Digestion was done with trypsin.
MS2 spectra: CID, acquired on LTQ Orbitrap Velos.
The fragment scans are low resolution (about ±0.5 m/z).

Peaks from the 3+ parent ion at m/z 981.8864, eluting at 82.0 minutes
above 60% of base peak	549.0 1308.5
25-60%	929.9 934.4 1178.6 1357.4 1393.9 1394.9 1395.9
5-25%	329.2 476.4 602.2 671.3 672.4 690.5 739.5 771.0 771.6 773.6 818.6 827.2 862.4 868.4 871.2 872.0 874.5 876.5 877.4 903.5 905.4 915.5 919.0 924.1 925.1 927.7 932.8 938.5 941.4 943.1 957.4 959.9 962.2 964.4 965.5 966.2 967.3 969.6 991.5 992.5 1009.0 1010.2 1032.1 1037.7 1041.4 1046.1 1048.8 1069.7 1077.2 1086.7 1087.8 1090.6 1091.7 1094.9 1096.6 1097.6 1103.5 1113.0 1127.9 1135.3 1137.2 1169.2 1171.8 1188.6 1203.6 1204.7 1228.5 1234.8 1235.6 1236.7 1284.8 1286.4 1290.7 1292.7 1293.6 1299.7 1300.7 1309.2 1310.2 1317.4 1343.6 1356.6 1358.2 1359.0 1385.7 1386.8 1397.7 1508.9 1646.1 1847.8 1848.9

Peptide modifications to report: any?
Yes. Reportable: a TMT 6/10/11-plex tag on the N-terminus and a TMT 6/10/11-plex tag on K16.

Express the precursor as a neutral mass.
That works out to 2942.637 Da: (m/z − 1.00728) × 3.

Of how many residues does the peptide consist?
The peptide is 22 residues long.

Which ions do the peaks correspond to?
{"329.2": "b1", "476.4": "b2", "549.0": "y7^2", "602.2": "y5", "690.5": "b4", "739.5": "y6", "773.6": "b5-H2O", "818.6": "y12-H2O^2", "827.2": "y12^2", "871.2": "y13^2", "915.5": "b15-H2O^2", "927.7": "y14^2", "991.5": "b7", "1041.4": "y16^2", "1077.2": "y17^2", "1090.6": "b8", "1091.7": "b8 M+1", "1096.6": "y7", "1097.6": "y7 M+1", "1103.5": "b16^2", "1127.9": "y18^2", "1171.8": "b17^2", "1178.6": "y19^2", "1203.6": "b9", "1228.5": "b18^2", "1234.8": "y20^2", "1290.7": "b10", "1292.7": "b19^2", "1308.5": "y21^2", "1356.6": "b20^2", "1385.7": "b21^2", "1397.7": "y10", "1508.9": "y11-NH3", "1646.1": "b13", "1847.8": "b15"}

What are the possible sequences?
{"[TMT6plex]-VFLTTAEVISQQVSDK[TMT6plex]HLQEGR": "99%"}

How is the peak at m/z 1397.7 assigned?
It is y10 at m/z 1397.7: the last 10 residues (VSDKHLQEGR), charge 1+.